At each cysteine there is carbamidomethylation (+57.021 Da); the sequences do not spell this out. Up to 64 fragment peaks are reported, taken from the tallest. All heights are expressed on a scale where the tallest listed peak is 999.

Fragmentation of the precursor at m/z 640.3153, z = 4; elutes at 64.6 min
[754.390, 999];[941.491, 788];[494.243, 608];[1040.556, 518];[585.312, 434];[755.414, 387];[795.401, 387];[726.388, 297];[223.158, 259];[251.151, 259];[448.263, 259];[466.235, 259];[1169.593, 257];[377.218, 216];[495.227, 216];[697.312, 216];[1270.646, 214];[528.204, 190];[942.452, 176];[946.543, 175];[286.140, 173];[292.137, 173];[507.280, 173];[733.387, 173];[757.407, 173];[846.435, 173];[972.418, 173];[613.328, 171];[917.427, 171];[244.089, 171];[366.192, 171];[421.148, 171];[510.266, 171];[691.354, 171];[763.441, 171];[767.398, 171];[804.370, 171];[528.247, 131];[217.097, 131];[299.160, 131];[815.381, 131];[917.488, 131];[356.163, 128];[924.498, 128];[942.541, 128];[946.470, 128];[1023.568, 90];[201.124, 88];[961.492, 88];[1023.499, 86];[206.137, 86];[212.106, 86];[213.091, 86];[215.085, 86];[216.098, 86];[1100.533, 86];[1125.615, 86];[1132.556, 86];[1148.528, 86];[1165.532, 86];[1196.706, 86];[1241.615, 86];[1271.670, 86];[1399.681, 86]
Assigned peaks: y3 (377.218); y4 (448.263); y5 (585.312); y7 (755.414); y9 (941.491); y10 (1040.556); y11 (1169.593); y12 (1270.646); y13 (1399.681); b2 (251.151); b4++ (212.106); b5 (494.243); b7 (754.390); y13-H2O++ (691.354); b21-NH3++ (1148.528); a2 (223.158); int(IDG) (286.140)
Proposed peptide: HIDGAFIYQNETEVGEGIHAMVK
Certainty: 99%
Other possibilities: none found
PTMs: none
Molecular formula: C113H172N30O36S
Error: +1.9 ppm
Explained intensity: 45%
Order not fixed by the main ion series: H1-I2, D3-G4, F6-I7, Y8-N10, G15-E16, G17-I18, M21-K23

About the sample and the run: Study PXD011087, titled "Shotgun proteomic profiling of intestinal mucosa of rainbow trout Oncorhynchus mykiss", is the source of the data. The analysed material came from Oncorhynchus mykiss. Experimental condition: material: posterior intestinal mucosa; treatment: Yersinia ruckeri biotype 1 (CSF007-82) bath exposure; time: 3 days post exposure; extract: FASP tryptic digest. The protease used was trypsin. Mass spectrometer used: TripleTOF 5600.